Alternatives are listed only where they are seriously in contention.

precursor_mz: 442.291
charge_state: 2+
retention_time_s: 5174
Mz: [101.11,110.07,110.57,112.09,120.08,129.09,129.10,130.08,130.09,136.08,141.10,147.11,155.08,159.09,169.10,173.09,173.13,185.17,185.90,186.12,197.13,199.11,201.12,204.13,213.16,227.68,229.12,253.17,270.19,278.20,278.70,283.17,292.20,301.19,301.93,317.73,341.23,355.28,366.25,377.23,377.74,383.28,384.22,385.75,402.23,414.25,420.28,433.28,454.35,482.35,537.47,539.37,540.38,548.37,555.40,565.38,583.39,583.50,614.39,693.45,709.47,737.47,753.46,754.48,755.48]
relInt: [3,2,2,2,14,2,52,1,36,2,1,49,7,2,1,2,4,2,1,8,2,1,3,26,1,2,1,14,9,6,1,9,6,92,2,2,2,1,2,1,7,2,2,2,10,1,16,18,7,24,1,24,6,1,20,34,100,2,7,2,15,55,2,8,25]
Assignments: y1 +K 147.11 | y2 +G 204.13 | y3 +P 301.19 | y4 +T 402.23 | y6 +IV 614.39 | y7 2+ +R 385.75 | b2 +LR 270.19 | b3 +I 383.28 | b4 +V 482.35 | b5 +T 583.39 | b5 2+ 292.20 | b7 +PG 737.47 | y1-H2O 129.10 | y1-NH3 130.09 | y2-H2O 186.12 | y4-H2O 384.22 | y7-NH3 753.46 | y7-NH3 2+ 377.23 | b2-NH3 253.17 | b3-NH3 366.25 | b5-H2O 565.38 | a3 355.28 | a4 454.35 | a5 555.40 | a7 709.47 | prec-H2O 2+ 433.28 | internal-PG 155.08 | internal-VT-CO 173.13 | internal-IV-CO 185.17 | internal-TP 199.11 | internal-VT 201.12 | internal-IV 213.16 | imm K 101.11 | imm R-NH3 112.09
Putative peptide: LRIVTPGK
Conf.: confident, 99%
Calculated mass: 882.5651 Da
Explained intensity: 80%
Source protein: Fructose-bisphosphate aldolase C (Aldoc, P05063)
Location: 21-28
Species: Mus musculus
Observed mass: 882.567 Da
Stretches of unproven order: none

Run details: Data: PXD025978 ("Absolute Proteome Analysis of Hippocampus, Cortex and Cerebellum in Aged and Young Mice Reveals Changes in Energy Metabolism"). The biological material was derived from Mus musculus. Sample conditions: strain: C57BL/10J; extract: SDS lysate, MED FASP LysC and trypsin digest. The protein sample was treated with trypsin for digestion. MS instrument: Q Exactive HF | fragmentation: HCD.